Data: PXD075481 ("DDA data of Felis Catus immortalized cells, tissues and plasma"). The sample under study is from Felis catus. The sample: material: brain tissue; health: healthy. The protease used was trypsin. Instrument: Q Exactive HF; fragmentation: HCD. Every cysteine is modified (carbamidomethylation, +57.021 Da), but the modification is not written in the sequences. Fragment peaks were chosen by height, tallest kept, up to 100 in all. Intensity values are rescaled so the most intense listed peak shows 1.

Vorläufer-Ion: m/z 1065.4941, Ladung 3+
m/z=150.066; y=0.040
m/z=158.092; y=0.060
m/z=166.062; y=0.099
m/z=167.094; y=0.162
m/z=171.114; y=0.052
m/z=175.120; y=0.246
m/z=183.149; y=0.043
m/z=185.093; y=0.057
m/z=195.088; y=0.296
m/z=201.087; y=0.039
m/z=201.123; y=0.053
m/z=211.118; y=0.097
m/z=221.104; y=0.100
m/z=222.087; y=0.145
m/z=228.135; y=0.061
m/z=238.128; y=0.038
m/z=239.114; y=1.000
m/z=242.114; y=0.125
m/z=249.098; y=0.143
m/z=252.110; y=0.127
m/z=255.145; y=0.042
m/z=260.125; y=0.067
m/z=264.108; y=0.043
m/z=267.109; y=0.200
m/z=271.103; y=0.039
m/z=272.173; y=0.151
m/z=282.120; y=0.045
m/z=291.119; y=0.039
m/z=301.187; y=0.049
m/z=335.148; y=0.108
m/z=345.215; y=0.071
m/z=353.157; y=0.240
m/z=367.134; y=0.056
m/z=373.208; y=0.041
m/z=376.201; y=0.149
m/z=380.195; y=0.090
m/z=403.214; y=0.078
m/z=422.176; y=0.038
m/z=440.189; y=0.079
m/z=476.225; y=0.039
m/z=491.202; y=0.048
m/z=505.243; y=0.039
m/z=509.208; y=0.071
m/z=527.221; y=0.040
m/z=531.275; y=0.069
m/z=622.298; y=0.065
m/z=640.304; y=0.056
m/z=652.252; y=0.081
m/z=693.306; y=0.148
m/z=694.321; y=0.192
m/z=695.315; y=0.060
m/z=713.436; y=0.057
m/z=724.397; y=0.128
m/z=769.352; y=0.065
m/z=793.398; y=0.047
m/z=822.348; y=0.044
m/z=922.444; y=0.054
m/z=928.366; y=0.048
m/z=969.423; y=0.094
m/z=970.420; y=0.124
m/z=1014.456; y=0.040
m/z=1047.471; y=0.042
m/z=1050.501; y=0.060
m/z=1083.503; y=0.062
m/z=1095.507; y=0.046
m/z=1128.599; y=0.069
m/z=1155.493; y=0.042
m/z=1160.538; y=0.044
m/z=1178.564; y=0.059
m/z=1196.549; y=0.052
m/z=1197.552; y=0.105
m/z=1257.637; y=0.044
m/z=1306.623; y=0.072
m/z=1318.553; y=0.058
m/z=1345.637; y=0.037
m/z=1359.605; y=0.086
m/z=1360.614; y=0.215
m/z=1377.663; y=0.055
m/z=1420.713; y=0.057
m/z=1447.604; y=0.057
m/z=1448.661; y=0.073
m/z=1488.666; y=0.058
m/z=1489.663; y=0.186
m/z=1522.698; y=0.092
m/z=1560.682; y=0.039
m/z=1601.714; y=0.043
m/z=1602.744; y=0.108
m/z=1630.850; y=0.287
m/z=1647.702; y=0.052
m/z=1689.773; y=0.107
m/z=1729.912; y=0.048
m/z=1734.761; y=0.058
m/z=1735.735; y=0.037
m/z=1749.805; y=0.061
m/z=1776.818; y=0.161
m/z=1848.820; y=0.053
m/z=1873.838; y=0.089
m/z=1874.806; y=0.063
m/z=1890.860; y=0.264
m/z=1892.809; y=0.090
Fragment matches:
158.092,y1-NH3
171.114,b2
175.120,y1
255.145,y2-NH3
272.173,y2
403.214,y3
531.275,y5
694.321,y6
793.398,y7
922.444,y8
1050.501,y9
1160.538,y10-H2O
1178.564,y10
1306.623,y11
1360.614,y12-NH3
1377.663,y12
Sequence: VAEDLESEGLM[Oxidation]AEEVQAAQQQEVYGAMPR
Confidence: fairly confident
Close rivals: none found
PTMs: oxidation on M11
Molecular formula: C133H212N36O51S2
Calculated mass: 3193.4544 Da
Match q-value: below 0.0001
Protein match: Spectrin alpha, non-erythrocytic 1 (SPTAN1, A0ABI8AFI9)
Taxon: Felis catus
Probable co-eluting peptide: TTGIVLDSGDGVTHNVPIYEGYALPHAIMR, charge 3, m/z 1066.21; its peaks: b3 260.125, b4 373.208, y6 724.397, y10 1128.599, y11 1257.637, y12 1420.713, y14 1630.850, y15 1729.912